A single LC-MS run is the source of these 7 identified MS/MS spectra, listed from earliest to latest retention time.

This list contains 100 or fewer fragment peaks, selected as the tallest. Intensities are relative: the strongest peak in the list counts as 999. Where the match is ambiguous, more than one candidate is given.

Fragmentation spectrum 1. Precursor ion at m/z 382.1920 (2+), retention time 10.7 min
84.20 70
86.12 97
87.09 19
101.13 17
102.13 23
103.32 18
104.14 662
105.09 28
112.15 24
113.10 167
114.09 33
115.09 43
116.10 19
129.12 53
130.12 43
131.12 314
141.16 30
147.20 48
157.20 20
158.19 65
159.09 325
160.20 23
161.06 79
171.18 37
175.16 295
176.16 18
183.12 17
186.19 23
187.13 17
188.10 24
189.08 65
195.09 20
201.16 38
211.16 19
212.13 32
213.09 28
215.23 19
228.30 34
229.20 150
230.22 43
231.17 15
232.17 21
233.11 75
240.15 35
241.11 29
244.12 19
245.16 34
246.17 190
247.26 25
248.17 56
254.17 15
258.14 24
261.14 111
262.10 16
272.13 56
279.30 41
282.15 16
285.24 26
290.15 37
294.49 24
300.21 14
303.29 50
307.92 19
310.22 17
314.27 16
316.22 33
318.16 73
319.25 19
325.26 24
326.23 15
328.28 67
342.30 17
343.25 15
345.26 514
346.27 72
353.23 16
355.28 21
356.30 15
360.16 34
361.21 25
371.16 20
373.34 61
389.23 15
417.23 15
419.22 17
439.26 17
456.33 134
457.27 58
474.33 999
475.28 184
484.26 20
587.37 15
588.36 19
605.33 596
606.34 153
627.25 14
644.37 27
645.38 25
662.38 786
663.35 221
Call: TGMEVAR (confidence 99%)
Modifications: none; Formula: C30H54N10O11S; Monoisotopic mass: 762.3694 Da; Protein: Kelch repeat-containing protein (Ccel_1097, B8HZV6); Residues the ladder does not order: none
Annotation: y1 = 175.16, y2 = 246.17, y3 = 345.26, y4 = 474.33, y5 = 605.33, y6 = 662.38, b2 = 159.09, b3 = 290.15, y2-NH3 = 229.20, y4-H2O = 456.33, y6-H2O = 644.37, b2-H2O = 141.16, b3-H2O = 272.13, a2 = 131.12, Imm-M = 104.14, y4 M+1 = 475.28, y5 M+1 = 606.34, y6 M+1 = 663.35

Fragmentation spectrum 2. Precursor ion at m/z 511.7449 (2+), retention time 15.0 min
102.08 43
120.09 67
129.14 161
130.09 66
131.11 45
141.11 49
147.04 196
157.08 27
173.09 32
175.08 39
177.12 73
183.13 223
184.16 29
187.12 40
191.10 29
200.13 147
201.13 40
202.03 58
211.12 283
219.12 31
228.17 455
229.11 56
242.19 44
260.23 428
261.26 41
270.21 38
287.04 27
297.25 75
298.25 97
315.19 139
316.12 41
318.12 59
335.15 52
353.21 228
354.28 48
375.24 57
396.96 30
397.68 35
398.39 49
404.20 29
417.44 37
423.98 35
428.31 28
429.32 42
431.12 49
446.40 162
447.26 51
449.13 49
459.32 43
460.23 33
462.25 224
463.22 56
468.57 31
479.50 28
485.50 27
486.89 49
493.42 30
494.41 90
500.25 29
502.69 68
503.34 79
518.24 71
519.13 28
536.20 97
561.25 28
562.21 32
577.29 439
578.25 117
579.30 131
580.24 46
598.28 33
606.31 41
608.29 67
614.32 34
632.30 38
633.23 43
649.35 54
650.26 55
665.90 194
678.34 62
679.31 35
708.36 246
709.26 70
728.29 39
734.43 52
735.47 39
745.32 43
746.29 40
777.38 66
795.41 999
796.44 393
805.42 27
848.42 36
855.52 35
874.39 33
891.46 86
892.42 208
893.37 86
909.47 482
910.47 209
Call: LNSMDSDIK (confidence 99%)
Modifications: none; Formula: C41H71N11O17S; Monoisotopic mass: 1021.4750 Da; Protein: Ribose ABC transporter permease component (Ccel_0821, B8I8G6); Residues the ladder does not order: none
Annotation: y1 = 147.04, y2 = 260.23, y3 = 375.24, y4 = 462.25, y5 = 577.29, y6 = 708.36, y7 = 795.41, y8 = 909.47, b2 = 228.17, b3 = 315.19, b5 = 561.25, y1-H2O = 129.14, y2-H2O = 242.19, y7-H2O = 777.38, y8-H2O = 891.46, y8-NH3 = 892.42, b2-NH3 = 211.12, b3-H2O = 297.25, b3-NH3 = 298.25, b4-H2O = 428.31, b7-H2O = 745.32, a2 = 200.13, y8-H2O++ or b4 = 446.40, y4 M+1 = 463.22, y5 M+1 = 578.25, y6 M+1 = 709.26, y7 M+1 = 796.44, y8-NH3 M+1 = 893.37, y8 M+1 = 910.47

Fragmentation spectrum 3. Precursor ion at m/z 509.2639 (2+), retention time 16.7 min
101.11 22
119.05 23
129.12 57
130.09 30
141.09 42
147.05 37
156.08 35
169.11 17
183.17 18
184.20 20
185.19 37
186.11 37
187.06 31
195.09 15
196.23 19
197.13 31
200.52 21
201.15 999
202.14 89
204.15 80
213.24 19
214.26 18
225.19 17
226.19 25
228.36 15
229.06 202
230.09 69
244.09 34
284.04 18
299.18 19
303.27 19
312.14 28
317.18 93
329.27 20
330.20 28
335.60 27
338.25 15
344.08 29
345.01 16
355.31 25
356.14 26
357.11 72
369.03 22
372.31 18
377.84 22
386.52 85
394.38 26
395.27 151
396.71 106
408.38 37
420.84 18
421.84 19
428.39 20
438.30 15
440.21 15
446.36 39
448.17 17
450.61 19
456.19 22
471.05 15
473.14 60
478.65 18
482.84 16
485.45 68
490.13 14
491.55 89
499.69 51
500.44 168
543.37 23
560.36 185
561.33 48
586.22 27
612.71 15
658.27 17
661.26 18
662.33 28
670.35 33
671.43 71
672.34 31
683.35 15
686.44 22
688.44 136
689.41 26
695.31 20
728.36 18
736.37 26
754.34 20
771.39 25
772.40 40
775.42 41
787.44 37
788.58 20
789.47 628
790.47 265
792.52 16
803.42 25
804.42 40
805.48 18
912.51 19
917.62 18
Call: DITQNELGK (confidence 99%)
Modifications: none; Formula: C42H72N12O17; Monoisotopic mass: 1016.5138 Da; Protein: Transcriptional regulator, XRE family (Ccel_2256, B8I4U2); Residues the ladder does not order: D1-I2
Annotation: y1 = 147.05, y2 = 204.15, y3 = 317.18, y4 = 446.36, y5 = 560.36, y6 = 688.44, y7 = 789.47, y7++ = 395.27, b2 = 229.06, b3 = 330.20, y1-H2O = 129.12, y2-H2O = 186.11, y5-NH3 = 543.37, y6-H2O = 670.35, y6-NH3 = 671.43, y7-H2O = 771.39, y7-NH3 = 772.40, y7-H2O++ = 386.52, b3-H2O = 312.14, a2 = 201.15, precursor-H2O++ = 500.44, y5 M+1 = 561.33, y6-NH3 M+1 = 672.34, y6 M+1 = 689.41, y7 M+1 = 790.47

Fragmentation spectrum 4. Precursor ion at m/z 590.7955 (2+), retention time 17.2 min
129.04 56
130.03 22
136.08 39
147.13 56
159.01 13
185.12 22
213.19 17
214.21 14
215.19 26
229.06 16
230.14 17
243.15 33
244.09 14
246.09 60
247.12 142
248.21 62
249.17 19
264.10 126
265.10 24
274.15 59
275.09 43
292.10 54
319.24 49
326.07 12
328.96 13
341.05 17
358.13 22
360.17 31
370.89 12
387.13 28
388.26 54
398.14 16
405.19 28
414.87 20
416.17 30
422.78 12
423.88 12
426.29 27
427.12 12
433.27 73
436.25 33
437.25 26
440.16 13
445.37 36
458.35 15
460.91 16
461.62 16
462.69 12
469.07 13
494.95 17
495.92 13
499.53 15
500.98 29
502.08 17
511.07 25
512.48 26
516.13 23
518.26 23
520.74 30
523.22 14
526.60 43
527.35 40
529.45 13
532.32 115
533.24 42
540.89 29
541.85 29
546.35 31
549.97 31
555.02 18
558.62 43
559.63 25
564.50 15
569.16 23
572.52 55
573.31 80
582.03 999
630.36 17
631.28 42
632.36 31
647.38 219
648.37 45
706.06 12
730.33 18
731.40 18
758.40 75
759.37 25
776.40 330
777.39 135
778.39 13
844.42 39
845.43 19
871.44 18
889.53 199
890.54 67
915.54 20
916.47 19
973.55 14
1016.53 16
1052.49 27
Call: QYIEDVNATK (confidence 99%)
Modifications: none; Formula: C51H81N13O19; Monoisotopic mass: 1179.5772 Da; Protein: Metal dependent phosphohydrolase (Ccel_0497, B8I6I7); Residues the ladder does not order: none
Annotation: y1 = 147.13, y2 = 248.21, y3 = 319.24, y4 = 433.27, y5 = 532.32, y6 = 647.38, y7 = 776.40, y8 = 889.53, y9 = 1052.49, b2 = 292.10, b3 = 405.19, y7-H2O = 758.40, b2-H2O = 274.15, b3-NH3 = 388.26, b5-H2O = 631.28, b7-H2O = 844.42, a2 = 264.10, precursor-H2O++ = 582.03, Imm-Y = 136.08, y5 M+1 = 533.24, y6 M+1 = 648.37, y7 M+1 = 777.39, y8 M+1 = 890.54

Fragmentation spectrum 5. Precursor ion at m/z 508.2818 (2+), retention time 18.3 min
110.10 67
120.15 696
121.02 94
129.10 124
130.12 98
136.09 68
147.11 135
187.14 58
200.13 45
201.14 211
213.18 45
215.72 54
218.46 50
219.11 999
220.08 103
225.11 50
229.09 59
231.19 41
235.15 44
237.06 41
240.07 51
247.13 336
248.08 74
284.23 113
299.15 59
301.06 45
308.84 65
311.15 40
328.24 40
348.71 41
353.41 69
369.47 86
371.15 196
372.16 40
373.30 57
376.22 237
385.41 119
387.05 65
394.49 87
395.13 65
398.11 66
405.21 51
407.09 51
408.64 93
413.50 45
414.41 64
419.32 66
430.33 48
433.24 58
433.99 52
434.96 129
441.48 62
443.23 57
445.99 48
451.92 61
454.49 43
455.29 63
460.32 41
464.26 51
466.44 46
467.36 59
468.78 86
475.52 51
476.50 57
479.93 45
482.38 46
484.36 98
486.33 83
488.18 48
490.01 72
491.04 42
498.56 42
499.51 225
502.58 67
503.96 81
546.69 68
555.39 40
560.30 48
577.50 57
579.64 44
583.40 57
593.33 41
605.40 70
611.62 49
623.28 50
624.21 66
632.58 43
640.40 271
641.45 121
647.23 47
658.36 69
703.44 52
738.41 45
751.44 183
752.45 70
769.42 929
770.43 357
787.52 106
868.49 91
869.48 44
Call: FVEGVLSHK (confidence 99%)
Modifications: none; Formula: C47H74N12O13; Monoisotopic mass: 1014.5498 Da; Protein: Cysteine--tRNA ligase (cysS, B8I157); Residues the ladder does not order: none
Annotation: y1 = 147.11, y2 = 284.23, y3 = 371.15, y4 = 484.36, y5 = 583.40, y6 = 640.40, y7 = 769.42, y7++ = 385.41, y8 = 868.49, y8++ = 434.96, b2 = 247.13, b3 = 376.22, b4 = 433.24, y1-H2O = 129.10, y7-H2O = 751.44, b2-H2O = 229.09, a2 = 219.11, precursor-H2O++ = 499.51, Imm-H = 110.10, y3 M+1 = 372.16, y6 M+1 = 641.45, y7 M+1 = 770.43

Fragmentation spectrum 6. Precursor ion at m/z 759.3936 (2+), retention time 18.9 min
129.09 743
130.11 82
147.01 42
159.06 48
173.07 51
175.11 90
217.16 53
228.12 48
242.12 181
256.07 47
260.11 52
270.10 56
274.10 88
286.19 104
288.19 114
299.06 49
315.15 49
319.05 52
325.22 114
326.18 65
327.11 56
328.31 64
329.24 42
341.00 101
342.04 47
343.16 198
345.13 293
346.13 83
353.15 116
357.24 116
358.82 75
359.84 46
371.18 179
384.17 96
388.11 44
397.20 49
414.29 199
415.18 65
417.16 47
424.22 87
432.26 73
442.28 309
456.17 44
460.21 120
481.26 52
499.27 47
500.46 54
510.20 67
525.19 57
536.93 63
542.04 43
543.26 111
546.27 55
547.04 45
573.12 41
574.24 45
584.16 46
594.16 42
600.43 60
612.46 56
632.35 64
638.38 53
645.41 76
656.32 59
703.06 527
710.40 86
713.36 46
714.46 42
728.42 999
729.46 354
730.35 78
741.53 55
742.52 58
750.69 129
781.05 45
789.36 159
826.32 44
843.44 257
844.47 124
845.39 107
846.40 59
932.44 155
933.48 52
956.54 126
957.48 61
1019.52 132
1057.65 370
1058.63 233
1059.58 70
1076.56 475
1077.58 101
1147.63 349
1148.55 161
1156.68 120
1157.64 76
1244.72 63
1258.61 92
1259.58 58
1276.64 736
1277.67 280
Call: IKEAGSSAEVEELR (confidence 99%)
Modifications: none; Formula: C63H108N18O25; Monoisotopic mass: 1516.7733 Da; Protein: Phenylalanine--tRNA ligase alpha subunit (pheS, B8I1X0); Residues the ladder does not order: S7-E9
Annotation: y1 = 175.11, y2 = 288.19, y3 = 417.16, y4 = 546.27, y5 = 645.41, y8 = 932.44, y9 = 1019.52, y10 = 1076.56, y11 = 1147.63, y12 = 1276.64, y13++ = 703.06, b2 = 242.12, b3 = 371.18, b4 = 442.28, b5 = 499.27, y12-H2O = 1258.61, b3-H2O = 353.15, b4-H2O = 424.22, b5-H2O = 481.26, b7-NH3 = 656.32, a3 = 343.16, a4 = 414.29, precursor-H2O++ = 750.69, y8 M+1 = 933.48, y10 M+1 = 1077.58, y11 M+1 = 1148.55, y12 M+1 = 1277.67

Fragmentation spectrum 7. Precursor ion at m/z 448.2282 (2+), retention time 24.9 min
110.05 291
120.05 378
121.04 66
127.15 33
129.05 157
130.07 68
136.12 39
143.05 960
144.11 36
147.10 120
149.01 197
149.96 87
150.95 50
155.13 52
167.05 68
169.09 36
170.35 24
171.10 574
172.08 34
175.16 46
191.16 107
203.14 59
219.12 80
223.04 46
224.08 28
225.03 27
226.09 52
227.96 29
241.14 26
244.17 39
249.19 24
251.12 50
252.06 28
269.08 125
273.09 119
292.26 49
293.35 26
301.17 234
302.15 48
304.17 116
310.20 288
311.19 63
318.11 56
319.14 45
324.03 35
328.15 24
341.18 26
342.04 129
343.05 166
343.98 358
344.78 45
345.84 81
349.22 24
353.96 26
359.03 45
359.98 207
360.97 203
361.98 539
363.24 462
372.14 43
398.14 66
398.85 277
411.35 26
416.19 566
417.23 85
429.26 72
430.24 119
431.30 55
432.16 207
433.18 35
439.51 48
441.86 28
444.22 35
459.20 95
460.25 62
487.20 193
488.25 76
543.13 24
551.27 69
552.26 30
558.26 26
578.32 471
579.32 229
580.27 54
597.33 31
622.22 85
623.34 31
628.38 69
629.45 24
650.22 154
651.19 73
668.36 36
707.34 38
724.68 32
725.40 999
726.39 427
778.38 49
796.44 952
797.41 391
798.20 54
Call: VAFMHYK (confidence 98%)
Modifications: none; Formula: C43H62N10O9S; Monoisotopic mass: 894.4422 Da; Protein: Transcription activator effector binding (Ccel_3263, B8I0Z6); Residues the ladder does not order: M4-H5
Annotation: y1 = 147.10, y2 = 310.20, y4 = 578.32, y5 = 725.40, y5++ = 363.24, y6 = 796.44, y6++ = 398.85, b2 = 171.10, y1-H2O = 129.05, y3-H2O = 429.26, y3-NH3 = 430.24, a2 = 143.05, Imm-H = 110.05, Imm-F = 120.05, Imm-Y = 136.12, y4 M+1 = 579.32, y5 M+1 = 726.39, y6 M+1 = 797.41

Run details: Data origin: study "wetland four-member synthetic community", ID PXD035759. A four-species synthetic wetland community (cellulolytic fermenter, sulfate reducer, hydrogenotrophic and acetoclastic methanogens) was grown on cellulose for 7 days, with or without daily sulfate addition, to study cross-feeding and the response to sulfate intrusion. The sample: organism: Ruminiclostridium cellulolyticum + Desulfovibrio vulgaris + Methanospirillum hungatei + Methanosaeta concilii; strain: H10 + Hildenborough + JF-1 + GP6; material: cells (quad-culture cell pellet); medium: modified VM medium with 10 g/L cellulose. Protease for the digest: trypsin. Fragmentation was carried out by HCD, with LTQ Orbitrap Elite as the instrument. The fragment scans are low resolution (about ±0.5 m/z).